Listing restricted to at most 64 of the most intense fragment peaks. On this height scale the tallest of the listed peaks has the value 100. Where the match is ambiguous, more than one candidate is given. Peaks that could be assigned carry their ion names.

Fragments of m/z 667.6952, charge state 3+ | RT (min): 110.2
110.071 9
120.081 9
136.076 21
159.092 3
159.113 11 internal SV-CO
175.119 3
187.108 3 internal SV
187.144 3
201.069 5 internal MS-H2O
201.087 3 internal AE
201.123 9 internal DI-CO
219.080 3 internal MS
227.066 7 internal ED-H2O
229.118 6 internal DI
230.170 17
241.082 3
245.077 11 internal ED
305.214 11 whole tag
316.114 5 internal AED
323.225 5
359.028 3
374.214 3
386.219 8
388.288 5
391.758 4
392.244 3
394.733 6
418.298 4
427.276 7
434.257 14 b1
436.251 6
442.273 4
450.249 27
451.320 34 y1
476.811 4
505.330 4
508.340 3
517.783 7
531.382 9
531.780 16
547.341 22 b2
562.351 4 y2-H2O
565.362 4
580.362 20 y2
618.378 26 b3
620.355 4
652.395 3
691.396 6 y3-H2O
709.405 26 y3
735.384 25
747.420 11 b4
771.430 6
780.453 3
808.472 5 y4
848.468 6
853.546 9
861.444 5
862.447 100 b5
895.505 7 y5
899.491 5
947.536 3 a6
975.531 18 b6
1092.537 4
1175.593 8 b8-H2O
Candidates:
1. [TMTpro]-ELAEDIMSVEEK[TMTpro] (confidence 99%)
Modifications: a TMTpro tag on the N-terminus and a TMTpro tag on K12
Theoretical neutral mass: 2000.0633 Da
Precursor mass error: +0.2 ppm
Intensity explained: 59%
Bonds covered: 11 of 11
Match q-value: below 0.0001
Protein match: Tetratricopeptide repeat protein 19, mitochondrial (TTC19, Q6DKK2)
Position in protein: 218-229
Residues the ladder does not order: none

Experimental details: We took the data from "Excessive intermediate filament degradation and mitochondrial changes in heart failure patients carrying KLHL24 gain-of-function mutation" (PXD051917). Sample: Homo sapiens. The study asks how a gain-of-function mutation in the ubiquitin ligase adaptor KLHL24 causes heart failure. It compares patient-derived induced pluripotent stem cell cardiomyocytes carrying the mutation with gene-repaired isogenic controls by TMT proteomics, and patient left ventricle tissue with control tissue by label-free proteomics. Protein digestion was performed with trypsin. MS/MS on Orbitrap Exploris 480, fragmentation by HCD.